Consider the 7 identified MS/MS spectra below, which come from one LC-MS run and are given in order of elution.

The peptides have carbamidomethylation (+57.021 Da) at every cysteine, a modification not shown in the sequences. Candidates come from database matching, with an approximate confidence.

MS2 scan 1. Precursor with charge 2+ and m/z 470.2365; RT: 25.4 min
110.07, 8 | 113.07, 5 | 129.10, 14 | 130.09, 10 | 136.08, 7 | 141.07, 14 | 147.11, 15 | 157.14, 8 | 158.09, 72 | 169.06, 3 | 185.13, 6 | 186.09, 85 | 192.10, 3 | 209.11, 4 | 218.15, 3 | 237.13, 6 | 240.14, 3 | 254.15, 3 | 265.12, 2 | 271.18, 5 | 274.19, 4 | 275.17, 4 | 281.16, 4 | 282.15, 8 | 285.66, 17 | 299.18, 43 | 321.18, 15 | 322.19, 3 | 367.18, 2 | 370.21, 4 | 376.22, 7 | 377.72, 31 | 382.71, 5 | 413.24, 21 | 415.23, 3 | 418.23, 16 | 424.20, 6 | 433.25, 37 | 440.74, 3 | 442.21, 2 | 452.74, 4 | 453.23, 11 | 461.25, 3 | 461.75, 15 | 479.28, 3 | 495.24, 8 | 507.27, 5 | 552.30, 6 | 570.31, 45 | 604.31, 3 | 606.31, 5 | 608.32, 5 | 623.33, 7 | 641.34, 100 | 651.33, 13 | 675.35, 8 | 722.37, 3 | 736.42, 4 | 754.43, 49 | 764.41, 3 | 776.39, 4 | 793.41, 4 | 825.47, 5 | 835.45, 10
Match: YTAGASDVR
Confidence: good, 90%
Modifications: none; Intensity explained: 13%
Peak labels:
* 274.19 = y2
* 604.31 = y6
* 675.35 = y7
* 776.39 = y8
* 265.12 = b2
* 158.09 = y1-NH3
* 237.13 = a2
* 136.08 = Y immonium

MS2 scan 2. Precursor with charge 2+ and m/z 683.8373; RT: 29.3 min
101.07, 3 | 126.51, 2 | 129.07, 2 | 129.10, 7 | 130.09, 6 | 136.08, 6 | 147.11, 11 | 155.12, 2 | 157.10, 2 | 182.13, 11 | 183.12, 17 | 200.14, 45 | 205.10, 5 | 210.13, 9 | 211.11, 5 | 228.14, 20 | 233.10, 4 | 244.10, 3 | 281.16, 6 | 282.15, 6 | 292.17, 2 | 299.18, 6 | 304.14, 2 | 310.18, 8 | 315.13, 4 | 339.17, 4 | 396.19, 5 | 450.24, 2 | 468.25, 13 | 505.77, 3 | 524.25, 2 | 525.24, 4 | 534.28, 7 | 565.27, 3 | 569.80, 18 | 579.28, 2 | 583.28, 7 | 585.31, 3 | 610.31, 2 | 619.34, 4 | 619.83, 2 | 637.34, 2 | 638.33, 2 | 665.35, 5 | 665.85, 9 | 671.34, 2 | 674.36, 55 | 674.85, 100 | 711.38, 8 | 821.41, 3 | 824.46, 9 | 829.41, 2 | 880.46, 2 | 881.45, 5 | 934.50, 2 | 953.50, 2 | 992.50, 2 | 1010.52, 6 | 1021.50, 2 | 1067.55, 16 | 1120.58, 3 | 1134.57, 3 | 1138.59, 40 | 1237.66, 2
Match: TMAELTSDEKNK
Confidence: good, 90%
Modifications: none; Intensity explained: 8%
Peak labels:
* 147.11 = y1
* 821.41 = y7
* 934.50 = y8
* 1134.57 = y10
* 233.10 = b2
* 304.14 = b3
* 129.10 = y1-H2O
* 130.09 = y1-NH3
* 205.10 = a2
Probably mixed in: QVAGGELKDGTYK (2+), giving b2 228.14, b3 299.18, y2 310.18, y4 468.25, y5 583.28, y6 711.38, y7 824.46, y8 953.50, y10 1067.55, y11 1138.59, y12 1237.66

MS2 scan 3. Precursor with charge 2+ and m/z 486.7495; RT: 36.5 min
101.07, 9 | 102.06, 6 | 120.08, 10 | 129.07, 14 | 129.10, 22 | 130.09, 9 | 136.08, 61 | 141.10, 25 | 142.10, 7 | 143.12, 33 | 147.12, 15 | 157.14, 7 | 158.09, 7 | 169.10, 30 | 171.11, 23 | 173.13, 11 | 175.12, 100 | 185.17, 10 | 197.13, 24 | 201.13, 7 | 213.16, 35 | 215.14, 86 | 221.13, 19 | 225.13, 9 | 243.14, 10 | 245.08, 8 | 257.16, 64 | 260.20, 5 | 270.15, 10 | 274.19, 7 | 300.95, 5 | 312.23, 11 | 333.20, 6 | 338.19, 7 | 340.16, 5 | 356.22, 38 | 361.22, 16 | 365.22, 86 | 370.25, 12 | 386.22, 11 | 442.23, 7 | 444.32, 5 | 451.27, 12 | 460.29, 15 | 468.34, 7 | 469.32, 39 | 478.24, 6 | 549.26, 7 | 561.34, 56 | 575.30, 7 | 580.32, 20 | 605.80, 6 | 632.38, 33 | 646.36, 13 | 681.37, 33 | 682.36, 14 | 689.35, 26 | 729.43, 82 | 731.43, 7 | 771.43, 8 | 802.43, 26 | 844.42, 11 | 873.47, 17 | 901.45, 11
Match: AGYTEIYR
Confidence: firm, 99%
Modifications: none; Intensity explained: 22%
Peak labels:
* 175.12 = y1
* 338.19 = y2
* 451.27 = y3
* 580.32 = y4
* 681.37 = y5
* 901.45 = y7
* 129.07 = b2
* 158.09 = y1-NH3
* 442.23 = y7-H2O^2+
* 101.07 = a2
* 478.24 = precursor-NH3^2+
* 102.06 = E immonium
* 136.08 = Y immonium
Probably mixed in: EIPATVVSR (2+), giving b2 243.14, y3 361.22, y4 460.29, y5 561.34, y6 632.38, y7 729.43

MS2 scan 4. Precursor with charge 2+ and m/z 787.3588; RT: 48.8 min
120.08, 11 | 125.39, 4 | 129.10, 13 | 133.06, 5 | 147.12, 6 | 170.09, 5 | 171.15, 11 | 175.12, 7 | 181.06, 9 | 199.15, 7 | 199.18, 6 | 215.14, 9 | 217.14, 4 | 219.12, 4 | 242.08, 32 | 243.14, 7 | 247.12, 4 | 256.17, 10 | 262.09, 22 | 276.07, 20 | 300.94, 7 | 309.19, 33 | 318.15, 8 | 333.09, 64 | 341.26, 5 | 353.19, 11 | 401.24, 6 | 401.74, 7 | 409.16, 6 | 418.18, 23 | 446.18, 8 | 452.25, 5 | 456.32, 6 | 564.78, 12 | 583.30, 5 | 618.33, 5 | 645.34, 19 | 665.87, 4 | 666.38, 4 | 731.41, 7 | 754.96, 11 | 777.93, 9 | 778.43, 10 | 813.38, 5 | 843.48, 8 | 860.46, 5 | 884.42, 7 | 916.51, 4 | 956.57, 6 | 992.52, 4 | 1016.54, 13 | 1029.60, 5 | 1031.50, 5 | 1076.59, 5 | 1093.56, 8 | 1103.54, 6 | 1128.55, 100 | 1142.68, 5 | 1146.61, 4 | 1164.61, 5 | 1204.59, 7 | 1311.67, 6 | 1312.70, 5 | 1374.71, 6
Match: DCGIPFATEYGTSR
Confidence: good, 90%
Modifications: only the fixed ones; Intensity explained: 38%
Peak labels:
* 175.12 = y1
* 583.30 = y5
* 813.38 = y7
* 884.42 = y8
* 1128.55 = y10
* 564.78 = y10^2+
* 276.07 = b2
* 333.09 = b3
* 446.18 = b4
* 418.18 = a4
* 120.08 = F immonium
Probably mixed in: VVGLTNEELSDLQR (2+), giving b2 199.15, b3 256.17, y5 618.33, y6 731.41, y7 860.46, y9 1103.54, y10 1204.59, y12 1374.71

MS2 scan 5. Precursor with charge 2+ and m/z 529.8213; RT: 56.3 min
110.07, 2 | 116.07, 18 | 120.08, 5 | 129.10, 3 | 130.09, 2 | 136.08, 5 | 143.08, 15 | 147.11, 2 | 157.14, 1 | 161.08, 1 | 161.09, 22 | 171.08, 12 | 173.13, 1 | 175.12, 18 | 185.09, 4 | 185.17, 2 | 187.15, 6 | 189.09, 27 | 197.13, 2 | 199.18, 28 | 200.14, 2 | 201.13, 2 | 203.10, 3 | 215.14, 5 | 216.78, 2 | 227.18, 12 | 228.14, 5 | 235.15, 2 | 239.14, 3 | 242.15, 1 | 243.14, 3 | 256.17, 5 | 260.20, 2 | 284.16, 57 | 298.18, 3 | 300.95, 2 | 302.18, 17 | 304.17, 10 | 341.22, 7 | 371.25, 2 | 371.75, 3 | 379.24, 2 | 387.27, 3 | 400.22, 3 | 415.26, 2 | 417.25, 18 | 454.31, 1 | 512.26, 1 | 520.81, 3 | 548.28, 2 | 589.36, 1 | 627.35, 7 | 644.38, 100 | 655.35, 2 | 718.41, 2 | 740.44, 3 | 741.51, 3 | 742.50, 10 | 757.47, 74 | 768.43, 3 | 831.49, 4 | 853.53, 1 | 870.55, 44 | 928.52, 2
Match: STLINLLER
Confidence: firm, 99%
Modifications: none; Intensity explained: 80%
Peak labels:
* 175.12 = y1
* 304.17 = y2
* 417.25 = y3
* 644.38 = y5
* 757.47 = y6
* 379.24 = y6^2+
* 870.55 = y7
* 189.09 = b2
* 302.18 = b3
* 415.26 = b4
* 400.22 = y3-NH3
* 627.35 = y5-NH3
* 740.44 = y6-NH3
* 853.53 = y7-NH3
* 171.08 = b2-H2O
* 284.16 = b3-H2O
* 161.09 = a2
* 387.27 = a4
* 520.81 = precursor-H2O^2+
* 187.15 = internal-TL-CO
* 197.13 = internal-TL-H2O
* 199.18 = internal-LI-CO
* 200.14 = internal-IN-CO
* 215.14 = internal-TL
* 227.18 = internal-LI
* 228.14 = internal-IN
* 243.14 = internal-LE
* 341.22 = internal-LIN
* 454.31 = internal-LINL

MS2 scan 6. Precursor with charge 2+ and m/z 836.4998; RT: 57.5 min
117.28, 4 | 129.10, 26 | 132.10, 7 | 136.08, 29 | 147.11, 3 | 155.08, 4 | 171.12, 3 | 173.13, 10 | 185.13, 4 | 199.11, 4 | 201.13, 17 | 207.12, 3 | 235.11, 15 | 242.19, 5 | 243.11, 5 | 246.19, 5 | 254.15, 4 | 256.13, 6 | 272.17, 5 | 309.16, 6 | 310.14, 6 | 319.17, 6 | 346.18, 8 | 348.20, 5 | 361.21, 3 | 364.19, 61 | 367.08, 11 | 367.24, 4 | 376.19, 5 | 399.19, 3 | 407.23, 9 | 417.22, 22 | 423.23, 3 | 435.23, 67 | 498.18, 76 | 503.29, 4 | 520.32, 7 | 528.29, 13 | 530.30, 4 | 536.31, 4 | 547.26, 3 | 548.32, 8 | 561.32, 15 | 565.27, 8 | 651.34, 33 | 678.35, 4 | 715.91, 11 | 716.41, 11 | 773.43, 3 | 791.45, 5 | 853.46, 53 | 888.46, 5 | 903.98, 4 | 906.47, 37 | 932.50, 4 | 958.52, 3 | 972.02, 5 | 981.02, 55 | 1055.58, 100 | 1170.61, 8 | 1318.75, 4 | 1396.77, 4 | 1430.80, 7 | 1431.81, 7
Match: LKPTAELQAFLVDVK
Confidence: good, 90%
Modifications: none; Intensity explained: 9%
Peak labels:
* 147.11 = y1
* 246.19 = y2
* 361.21 = y3
* 1430.80 = y13
* 715.91 = y13^2+
* 242.19 = b2
* 129.10 = y1-H2O
* 716.41 = y13^2+ 13C
* 1431.81 = y13 13C
Probably mixed in: SLYAIPGTPPDLLDPPKGDAFAPR (3+), giving b2 201.13, b3 364.19, b4 435.23, b5 548.32, y5 561.32, y9 958.52, y10 1055.58, y11 1170.61, y13 1396.77

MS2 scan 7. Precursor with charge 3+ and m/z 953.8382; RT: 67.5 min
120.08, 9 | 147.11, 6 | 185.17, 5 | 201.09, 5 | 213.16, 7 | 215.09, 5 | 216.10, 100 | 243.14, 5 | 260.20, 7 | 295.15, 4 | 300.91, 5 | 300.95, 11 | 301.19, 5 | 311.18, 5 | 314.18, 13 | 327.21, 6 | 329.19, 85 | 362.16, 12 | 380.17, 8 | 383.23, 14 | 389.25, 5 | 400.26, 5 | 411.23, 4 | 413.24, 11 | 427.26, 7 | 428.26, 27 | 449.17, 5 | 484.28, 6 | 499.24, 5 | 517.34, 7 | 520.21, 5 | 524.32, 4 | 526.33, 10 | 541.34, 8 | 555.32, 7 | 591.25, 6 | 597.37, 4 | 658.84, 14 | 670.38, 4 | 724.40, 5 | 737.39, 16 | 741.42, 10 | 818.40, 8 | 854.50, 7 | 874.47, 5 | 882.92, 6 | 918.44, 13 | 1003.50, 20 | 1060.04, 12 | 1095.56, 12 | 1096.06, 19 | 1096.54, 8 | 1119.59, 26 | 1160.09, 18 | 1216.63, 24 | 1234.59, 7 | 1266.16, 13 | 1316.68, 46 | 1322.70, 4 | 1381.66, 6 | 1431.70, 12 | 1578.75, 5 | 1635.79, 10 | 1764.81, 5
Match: TNLVLEAIVAAEGFDPSEEEVEKEIK
Confidence: firm, 99%
Modifications: none; Intensity explained: 76%
Peak labels:
* 147.11 = y1
* 260.20 = y2
* 389.25 = y3
* 517.34 = y4
* 1316.68 = y11
* 658.84 = y11^2+
* 1431.70 = y12
* 1635.79 = y14
* 818.40 = y14^2+
* 882.92 = y15^2+
* 918.44 = y16^2+
* 1003.50 = y18^2+
* 1060.04 = y19^2+
* 1095.56 = y20^2+
* 1160.09 = y21^2+
* 1216.63 = y22^2+
* 1266.16 = y23^2+
* 1322.70 = y24^2+
* 216.10 = b2
* 329.19 = b3
* 428.26 = b4
* 541.34 = b5
* 670.38 = b6
* 741.42 = b7
* 311.18 = b3-H2O
* 411.23 = b4-NH3
* 524.32 = b5-NH3
* 724.40 = b7-NH3
* 301.19 = a3
* 400.26 = a4
* 185.17 = internal-LV-CO
* 201.09 = internal-EA
* 213.16 = internal-LV
* 243.14 = internal-LE
* 314.18 = internal-LEA
* 327.21 = internal-NLV
* 413.24 = internal-VLEA
* 427.26 = internal-LEAI
* 449.17 = internal-EGFD
* 120.08 = F immonium
* 1096.06 = y20^2+ 13C
Probably mixed in: MTFFFDPDGLPLELHE (2+), giving b3 380.17, y6 737.39, y10 1119.59, b12 1381.66

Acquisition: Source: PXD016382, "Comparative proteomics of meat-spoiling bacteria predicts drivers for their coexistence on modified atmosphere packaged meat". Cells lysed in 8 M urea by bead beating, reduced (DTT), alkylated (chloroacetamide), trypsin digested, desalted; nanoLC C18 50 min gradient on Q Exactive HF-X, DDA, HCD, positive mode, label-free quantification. Recorded for this sample: material: bacterial cells; medium: meat simulation medium; time: exponential growth phase. Peptides were produced with trypsin as the protease. MS/MS on Q Exactive HF-X, fragmentation by HCD.